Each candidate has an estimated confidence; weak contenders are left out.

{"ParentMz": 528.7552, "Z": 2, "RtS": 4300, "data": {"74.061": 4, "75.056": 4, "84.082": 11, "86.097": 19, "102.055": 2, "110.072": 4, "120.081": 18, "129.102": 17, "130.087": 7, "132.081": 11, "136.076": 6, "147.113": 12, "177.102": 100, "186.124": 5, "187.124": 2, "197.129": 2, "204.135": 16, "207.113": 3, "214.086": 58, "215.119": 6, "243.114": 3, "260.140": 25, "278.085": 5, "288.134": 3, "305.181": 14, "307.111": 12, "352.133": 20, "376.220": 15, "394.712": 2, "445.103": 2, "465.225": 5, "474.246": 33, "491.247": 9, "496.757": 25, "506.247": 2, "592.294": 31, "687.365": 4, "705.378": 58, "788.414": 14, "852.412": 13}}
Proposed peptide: (+57.02)-FM(+15.99)ITDATGK
Estimated probability: 85%
PTMs: carbamidomethylation on the N-terminus and oxidation on M2 | Molecular formula: C45H73N11O16S | Calculated monoisotopic mass: 1055.4957 Da | Mass error: +0.1 ppm | Share of listed intensity explained: 69% | From protein: 5'-3' exoribonuclease 1 (XRN1, P22147) | Taxon: Saccharomyces cerevisiae | Order not shown by the fragments: none
Identified fragments: 147.113 y1 | 204.135 y2 | 305.181 y3 | 376.220 y4 | 491.247 y5 | 592.294 y6 | 705.378 y7 | 852.412 y8 | 352.133 b2 | 129.102 y1-H2O | 130.087 y1-NH3 | 186.124 y2-H2O | 288.134 y6-NH3++ | 687.365 y7-H2O | 788.414 y8-CH4SO | 177.102 a1 | 496.757 precursor-CH4SO++ | 74.061 immonium T | 84.082 immonium K-NH3 | 86.097 immonium L/I | 120.081 immonium F

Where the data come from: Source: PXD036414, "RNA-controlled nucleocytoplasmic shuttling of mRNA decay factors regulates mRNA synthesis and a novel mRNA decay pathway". Material from Saccharomyces cerevisiae was analysed. Conditions of this sample: treatment: anti-FLAG pull-down (bait Xrn1-FLAG); extract: SDS-PAGE in-gel tryptic digest. The sample was digested using trypsin. Run on Q Exactive, fragmented with HCD.